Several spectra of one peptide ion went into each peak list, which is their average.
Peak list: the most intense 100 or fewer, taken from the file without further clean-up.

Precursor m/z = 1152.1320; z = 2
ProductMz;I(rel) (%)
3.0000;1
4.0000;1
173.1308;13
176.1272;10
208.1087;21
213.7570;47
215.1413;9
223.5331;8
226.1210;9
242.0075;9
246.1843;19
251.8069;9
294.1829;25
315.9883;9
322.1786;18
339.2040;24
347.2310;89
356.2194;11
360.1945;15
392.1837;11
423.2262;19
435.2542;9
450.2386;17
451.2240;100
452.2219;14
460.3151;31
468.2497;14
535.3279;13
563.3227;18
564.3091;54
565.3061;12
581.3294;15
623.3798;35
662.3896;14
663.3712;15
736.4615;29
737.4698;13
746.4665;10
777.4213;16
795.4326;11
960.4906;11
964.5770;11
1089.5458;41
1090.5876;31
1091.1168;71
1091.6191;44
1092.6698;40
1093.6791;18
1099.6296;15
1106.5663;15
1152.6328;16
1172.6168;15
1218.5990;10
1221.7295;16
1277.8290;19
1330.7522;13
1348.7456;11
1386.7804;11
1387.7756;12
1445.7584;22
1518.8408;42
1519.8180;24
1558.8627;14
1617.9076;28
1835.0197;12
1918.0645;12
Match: QPLELVDM(+57.02)VEKLDLYITVK
Confidence in the match: high
Molecular formula: C105H175N23O32S
Backbone bonds with an ion: 13 of 18
Organism: Escherichia coli
Order taken from the database: Q1-P2, V6-D7, M8-V9, L12-D13, V18-K19
Ion assignments: 246.1843 [y2], 347.2310 [y3], 460.3151 [y4], 623.3798 [y5], 736.4615 [y6], 964.5770 [y8], 1092.6698 [y9], 1221.7295 [y10], 226.1210 [b2], 339.2040 [b3], 468.2497 [b4], 581.3294 [b5], 795.4326 [b7], 208.1087 [b2-H2O], 322.1786 [b3-NH3], 450.2386 [b4-H2O], 451.2240 [b4-NH3], 563.3227 [b5-H2O], 564.3091 [b5-NH3], 662.3896 [b6-H2O], 663.3712 [b6-NH3], 777.4213 [b7-H2O], 215.1413 [int(IT)], 356.2194 [int(LEL)], 392.1837 [int(DLY)], 452.2219 [b4-NH3 M+1], 565.3061 [b5-NH3 M+1], 737.4698 [y6 M+1], 1093.6791 [y9 M+1]

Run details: The sample was prepared from Escherichia coli. Precursors were fragmented using HCD.